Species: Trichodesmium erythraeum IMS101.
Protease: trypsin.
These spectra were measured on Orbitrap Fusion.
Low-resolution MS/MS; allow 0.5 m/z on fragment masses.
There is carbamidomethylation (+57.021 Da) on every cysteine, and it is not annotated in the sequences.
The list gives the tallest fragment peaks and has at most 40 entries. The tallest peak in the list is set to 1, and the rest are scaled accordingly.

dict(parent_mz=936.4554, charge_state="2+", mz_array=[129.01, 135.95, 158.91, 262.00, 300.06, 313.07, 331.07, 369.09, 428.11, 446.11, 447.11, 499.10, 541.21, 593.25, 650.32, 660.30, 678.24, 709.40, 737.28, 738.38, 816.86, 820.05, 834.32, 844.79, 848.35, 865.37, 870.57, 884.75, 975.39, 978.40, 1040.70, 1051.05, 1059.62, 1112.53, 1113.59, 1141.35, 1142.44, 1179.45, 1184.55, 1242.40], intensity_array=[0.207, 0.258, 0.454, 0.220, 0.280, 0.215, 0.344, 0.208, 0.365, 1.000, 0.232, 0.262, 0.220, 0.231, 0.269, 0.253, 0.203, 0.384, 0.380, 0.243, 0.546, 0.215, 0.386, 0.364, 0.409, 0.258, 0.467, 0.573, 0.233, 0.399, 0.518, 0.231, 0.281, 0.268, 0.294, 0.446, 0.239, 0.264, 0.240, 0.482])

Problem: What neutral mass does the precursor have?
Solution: 1870.896 Da, where the mass equals 2 times (m/z − 1.00728).

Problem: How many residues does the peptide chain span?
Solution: Its length is 17 residues.

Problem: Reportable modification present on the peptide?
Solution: Modifications to report: none.

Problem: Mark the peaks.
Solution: 262.00 y2 | 446.11 y4 | 593.25 y5 | 650.32 y6 | 737.28 y7 | 865.37 y8 | 978.40 y9 | 1141.35 y10 | 1242.40 y11 | 678.24 y12^2+ | 129.01 y1-18 | 499.10 b5-18 | 158.91 a2 | 135.95 imm Y | 447.11 y4 isotope | 1142.44 y10 isotope

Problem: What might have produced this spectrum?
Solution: SVDTNLTYLQSGFPSDK
Estimated confidence: confident